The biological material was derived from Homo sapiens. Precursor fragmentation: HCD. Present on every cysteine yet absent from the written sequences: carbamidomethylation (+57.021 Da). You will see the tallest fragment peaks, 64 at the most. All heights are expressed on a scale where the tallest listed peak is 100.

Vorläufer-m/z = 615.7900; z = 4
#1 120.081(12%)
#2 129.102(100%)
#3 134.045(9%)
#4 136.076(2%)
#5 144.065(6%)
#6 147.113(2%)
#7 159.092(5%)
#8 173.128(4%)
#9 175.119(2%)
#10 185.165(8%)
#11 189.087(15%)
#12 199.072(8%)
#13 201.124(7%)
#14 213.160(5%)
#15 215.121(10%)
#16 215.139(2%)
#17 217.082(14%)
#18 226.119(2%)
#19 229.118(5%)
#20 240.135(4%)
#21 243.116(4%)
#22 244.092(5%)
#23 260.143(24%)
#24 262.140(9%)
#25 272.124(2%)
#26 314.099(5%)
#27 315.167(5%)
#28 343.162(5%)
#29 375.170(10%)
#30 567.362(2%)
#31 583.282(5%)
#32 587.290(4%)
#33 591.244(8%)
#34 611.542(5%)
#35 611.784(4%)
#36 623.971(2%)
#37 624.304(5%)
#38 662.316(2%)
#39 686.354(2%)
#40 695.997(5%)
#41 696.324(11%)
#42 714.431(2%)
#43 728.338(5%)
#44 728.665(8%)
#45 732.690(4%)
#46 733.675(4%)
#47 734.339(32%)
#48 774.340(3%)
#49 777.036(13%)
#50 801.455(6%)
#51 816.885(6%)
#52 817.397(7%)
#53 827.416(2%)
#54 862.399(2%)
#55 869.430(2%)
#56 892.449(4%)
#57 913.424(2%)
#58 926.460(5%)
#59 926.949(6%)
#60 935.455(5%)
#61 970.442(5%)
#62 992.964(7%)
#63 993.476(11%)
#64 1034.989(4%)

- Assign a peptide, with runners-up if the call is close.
  1. MKDTDSEEEIREAFRVFDKD [99%]

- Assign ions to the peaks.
  y18^3 734.339, b2 260.143, y3^2 189.087, y19^3 777.036, immonium F 120.081, b3 375.170, y1 134.045, y2 262.140, b5 591.244, y16^2 992.964, y15^2 935.455, y17^3 695.997, y15^3+i 624.304, b2-17 243.116, b18^3 733.675, y15^3 623.971, y13^2 827.416, y16^3 662.316

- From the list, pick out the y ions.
  y1, y2, y3, y13, y15, y16, y17, y18 and y19.

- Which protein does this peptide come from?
  Calmodulin-1 (CALM1, P0DP23), residues 77 to 96 (not unique: other genes encoding it, 2).